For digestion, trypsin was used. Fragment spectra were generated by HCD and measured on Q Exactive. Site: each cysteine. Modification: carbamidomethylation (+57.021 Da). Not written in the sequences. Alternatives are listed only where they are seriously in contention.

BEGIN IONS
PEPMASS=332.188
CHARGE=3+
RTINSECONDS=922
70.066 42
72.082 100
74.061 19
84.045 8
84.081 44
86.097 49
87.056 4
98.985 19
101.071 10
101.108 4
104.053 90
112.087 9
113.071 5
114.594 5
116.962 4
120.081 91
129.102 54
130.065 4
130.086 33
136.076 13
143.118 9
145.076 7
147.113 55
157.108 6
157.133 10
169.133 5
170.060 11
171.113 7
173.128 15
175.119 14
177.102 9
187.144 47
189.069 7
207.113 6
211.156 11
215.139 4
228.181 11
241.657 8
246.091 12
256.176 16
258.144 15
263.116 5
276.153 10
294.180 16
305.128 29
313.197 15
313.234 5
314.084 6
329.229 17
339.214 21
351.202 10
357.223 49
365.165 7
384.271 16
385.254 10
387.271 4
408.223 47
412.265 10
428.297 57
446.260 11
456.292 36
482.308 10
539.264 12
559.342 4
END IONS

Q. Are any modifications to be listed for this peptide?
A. No, nothing to report.

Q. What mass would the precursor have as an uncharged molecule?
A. It comes to 993.542 Da, via (m/z − 1.00728) × 3.

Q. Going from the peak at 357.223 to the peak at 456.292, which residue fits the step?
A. Observed difference: 99.069. Matching residue: valine (V). Residue mass: 99.068.

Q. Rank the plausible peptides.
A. RVTVMGGFK
Confidence: 99%

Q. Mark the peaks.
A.
y_1 147.113
y_1++ 74.061
y_2 294.180
y_3 351.202
y_4 408.223
y_5 539.264
b_2 256.176
b_3 357.223
b_4 456.292
y_1-H2O 129.102
y_1-NH3 130.086
b_2-NH3++ 120.081
b_3-H2O 339.214
a_2 228.181
a_3 329.229
a_4 428.297
internal-MG 189.069
internal-MGG 246.091
Imm-V 72.082
Imm-K-NH3 84.081
Imm-K 101.108
Imm-M 104.053
Imm-R-NH3 112.087

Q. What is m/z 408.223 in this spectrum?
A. m/z 408.223 is labelled y_4, which refers to the last 4 residues (GGFK), charge 1+.

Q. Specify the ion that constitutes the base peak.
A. m/z 72.082 is assigned as Imm-V, that is, the immonium ion of valine.